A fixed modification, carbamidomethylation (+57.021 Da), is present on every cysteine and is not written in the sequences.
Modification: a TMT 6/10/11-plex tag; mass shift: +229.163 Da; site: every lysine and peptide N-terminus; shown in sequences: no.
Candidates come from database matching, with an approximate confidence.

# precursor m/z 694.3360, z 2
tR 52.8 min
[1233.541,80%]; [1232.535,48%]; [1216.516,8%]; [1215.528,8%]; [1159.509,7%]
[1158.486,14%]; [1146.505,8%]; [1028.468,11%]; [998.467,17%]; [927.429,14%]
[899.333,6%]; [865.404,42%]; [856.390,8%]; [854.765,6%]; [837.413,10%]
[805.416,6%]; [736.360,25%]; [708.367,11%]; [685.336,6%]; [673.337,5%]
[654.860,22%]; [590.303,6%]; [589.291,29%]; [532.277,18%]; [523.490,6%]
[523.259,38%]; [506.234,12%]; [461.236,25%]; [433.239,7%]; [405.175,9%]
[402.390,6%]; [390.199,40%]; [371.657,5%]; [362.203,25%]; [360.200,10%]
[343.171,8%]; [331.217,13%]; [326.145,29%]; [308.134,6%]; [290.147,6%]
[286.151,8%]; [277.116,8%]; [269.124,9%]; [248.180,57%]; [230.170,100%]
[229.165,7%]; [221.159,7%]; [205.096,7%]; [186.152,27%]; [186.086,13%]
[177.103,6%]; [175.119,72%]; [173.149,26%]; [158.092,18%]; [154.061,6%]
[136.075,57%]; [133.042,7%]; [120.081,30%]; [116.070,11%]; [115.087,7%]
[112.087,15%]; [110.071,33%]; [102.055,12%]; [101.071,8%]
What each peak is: 230.170 is cleaved tag; 175.119 is y1; 136.075 is Y immonium; 865.404 is b6; 390.199 is b1; 523.259 is y4; 120.081 is F immonium; 589.291 is b4; 362.203 is a1; 461.236 is b2; 736.360 is b5; 158.092 is y1-NH3; 532.277 is b3; 998.467 is y9; 112.087 is R-NH3 immonium; 927.429 is y8; 186.086 is int GQ; 102.055 is E immonium; 506.234 is y4-NH3; 1028.468 is b7; 708.367 is a5; 837.413 is a6; 360.200 is y3; 405.175 is int AGFE; 277.116 is int FE; 856.390 is y7; 286.151 is y2-NH3; 343.171 is y3-NH3; 101.071 is Q immonium; 133.042 is C(cam) immonium; 433.239 is a2; 205.096 is int GF; 177.103 is int GF-CO
Likeliest peptide: CAAGFEYGQR
Match probability: 0.99
Modified residues: only the fixed ones | Molecular formula: C57[13C]4H91N16[15N]O18S | Calculated monoisotopic mass: 1386.6553 Da | Error: +1.5 ppm | Cleavages seen: 8 of 9 | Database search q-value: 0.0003 | Protein match: Complement factor H (CFH, Q28085) | Protein positions: 237-246 | Precursor neutral mass: 1386.657 Da | Order not shown by the fragments: G8-Q9

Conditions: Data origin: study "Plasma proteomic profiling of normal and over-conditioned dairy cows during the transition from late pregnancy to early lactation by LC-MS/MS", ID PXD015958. The sample comes from Bos taurus. Conditions of this sample: strain: Holstein; material: blood plasma. Proteins were proteolysed with trypsin. The peptides were measured on Q Exactive Plus.